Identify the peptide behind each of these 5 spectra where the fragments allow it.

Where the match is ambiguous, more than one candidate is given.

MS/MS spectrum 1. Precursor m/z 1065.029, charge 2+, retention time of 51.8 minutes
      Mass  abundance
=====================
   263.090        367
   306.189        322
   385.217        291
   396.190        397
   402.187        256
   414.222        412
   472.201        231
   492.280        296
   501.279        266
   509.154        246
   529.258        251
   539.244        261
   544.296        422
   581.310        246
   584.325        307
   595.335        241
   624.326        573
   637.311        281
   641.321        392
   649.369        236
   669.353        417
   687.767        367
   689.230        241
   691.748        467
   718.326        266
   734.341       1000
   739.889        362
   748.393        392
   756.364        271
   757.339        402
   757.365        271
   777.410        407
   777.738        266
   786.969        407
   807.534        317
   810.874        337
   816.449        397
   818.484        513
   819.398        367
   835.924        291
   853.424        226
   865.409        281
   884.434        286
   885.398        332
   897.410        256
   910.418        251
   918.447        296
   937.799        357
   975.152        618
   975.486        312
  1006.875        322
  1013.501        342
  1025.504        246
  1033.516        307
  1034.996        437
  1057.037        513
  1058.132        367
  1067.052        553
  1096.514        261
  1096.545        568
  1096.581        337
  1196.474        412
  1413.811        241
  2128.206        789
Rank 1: (+57.02)-QVQC(+57.02)ISFIAYKPPSFTDA (0.40)
Precursor neutral mass: 2128.043 Da
Identified fragments: y7 (734.341); y9 (1025.504); y10 (1096.545); b8 (1033.516); b3-NH3 (396.190); a3 (385.217)

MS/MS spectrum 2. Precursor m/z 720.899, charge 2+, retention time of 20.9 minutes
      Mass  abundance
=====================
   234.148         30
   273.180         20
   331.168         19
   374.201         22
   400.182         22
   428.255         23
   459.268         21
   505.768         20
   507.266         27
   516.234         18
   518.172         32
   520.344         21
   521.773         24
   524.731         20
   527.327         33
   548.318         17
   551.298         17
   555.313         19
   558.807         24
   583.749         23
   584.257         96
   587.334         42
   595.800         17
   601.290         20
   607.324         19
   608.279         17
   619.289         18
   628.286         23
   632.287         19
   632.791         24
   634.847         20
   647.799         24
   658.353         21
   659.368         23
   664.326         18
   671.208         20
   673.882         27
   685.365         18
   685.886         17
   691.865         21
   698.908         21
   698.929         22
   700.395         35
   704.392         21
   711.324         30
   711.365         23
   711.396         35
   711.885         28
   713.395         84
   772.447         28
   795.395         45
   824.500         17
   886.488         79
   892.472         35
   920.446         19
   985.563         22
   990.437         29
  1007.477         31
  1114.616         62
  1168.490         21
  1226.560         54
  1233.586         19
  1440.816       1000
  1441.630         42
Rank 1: AVGVEVNK(+57.02)QIGNR (0.40)
Precursor neutral mass: 1439.783 Da
Identified fragments: y4 (459.268); y5 (587.334); y6 (772.447); y7 (886.488); y8 (985.563); y9 (1114.616); b6 (555.313); b10++ (548.318); precursor-H2O++ (711.885)

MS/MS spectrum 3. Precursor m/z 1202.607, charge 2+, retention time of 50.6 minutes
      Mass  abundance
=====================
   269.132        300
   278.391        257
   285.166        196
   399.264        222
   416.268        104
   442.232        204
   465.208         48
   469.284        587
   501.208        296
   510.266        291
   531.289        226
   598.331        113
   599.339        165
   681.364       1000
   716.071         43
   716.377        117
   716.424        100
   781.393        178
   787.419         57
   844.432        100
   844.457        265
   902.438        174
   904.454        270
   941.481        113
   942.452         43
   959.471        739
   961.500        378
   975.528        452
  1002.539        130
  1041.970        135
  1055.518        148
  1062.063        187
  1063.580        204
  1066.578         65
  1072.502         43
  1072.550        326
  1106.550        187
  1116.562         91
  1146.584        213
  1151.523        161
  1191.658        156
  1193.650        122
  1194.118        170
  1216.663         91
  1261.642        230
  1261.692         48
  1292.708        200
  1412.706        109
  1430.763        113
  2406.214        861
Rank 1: (+57.02)-VQLAETYLSQAALGDANADAIGR (0.40)
Precursor neutral mass: 2403.199 Da
Identified fragments: y4 (416.268); y5 (531.289); y7 (716.377); y8 (787.419); y9 (902.438); y10 (959.471); y11 (1072.550); b4 (469.284); b5 (598.331); b8 (975.528); b11 (1261.642); y10-NH3 (942.452); y11-NH3 (1055.518); y15-NH3 (1412.706); b6-H2O (681.364); b7-H2O (844.432); precursor-NH3++ (1194.118); int(QLAE) (442.232); int(AETY) (465.208)

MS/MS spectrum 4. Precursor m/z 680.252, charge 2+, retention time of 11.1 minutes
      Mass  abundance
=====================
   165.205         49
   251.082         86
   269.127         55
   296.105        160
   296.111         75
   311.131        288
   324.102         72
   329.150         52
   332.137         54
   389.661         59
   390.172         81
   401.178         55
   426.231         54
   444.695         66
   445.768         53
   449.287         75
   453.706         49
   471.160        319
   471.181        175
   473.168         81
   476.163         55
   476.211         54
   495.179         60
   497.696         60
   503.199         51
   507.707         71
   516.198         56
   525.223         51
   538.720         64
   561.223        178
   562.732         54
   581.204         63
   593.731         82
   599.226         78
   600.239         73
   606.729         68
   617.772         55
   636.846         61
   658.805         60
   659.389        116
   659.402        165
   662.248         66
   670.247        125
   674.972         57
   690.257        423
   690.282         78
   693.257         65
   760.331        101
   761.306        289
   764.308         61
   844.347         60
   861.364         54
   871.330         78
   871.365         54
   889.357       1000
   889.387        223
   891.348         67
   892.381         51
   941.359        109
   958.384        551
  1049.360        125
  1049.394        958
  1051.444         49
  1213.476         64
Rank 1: ERDC(+57.02)EAQC(+57.02)YE (0.98)
Modified residues: carbamidomethylation on C4 and carbamidomethylation on C8; Chemical formula: C52H78N16O23S2; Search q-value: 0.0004; Precursor neutral mass: 1358.489 Da; Peptide ends: one end was not made by the enzyme
Identified fragments: y2 (311.131); y3 (471.160); y4 (599.226); y5 (670.247); b3 (401.178); b4 (561.223); b5 (690.257); b6 (761.306); b7 (889.357); b8 (1049.394); b9++ (606.729); y4-H2O (581.204); b2-NH3 (269.127); b7-H2O (871.330); b8-H2O++ (516.198); a7 (861.364); int(EAQ) (329.150)

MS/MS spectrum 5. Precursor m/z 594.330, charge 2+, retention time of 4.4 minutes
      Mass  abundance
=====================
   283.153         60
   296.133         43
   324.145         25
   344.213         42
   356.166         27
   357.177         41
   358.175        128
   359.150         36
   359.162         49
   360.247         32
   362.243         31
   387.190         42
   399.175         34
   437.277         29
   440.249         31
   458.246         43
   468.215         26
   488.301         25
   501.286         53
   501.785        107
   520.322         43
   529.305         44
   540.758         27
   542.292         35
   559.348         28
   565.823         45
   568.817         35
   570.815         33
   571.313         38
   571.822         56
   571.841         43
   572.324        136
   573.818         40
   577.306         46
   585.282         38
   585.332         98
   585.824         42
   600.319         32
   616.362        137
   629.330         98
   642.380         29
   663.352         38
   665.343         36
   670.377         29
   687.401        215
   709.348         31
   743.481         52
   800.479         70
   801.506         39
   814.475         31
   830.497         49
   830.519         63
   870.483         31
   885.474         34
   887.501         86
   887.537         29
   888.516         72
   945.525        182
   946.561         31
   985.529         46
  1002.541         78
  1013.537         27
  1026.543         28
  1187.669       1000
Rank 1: not identified
Precursor neutral mass: 1186.645 Da

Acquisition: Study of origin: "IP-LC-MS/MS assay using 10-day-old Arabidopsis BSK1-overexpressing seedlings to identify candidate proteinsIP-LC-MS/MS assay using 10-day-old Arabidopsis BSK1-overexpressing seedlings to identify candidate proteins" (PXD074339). Sample origin: Arabidopsis thaliana. Proteolysis was carried out with trypsin. Spectra from timsTOF Pro, fragmentation method CID.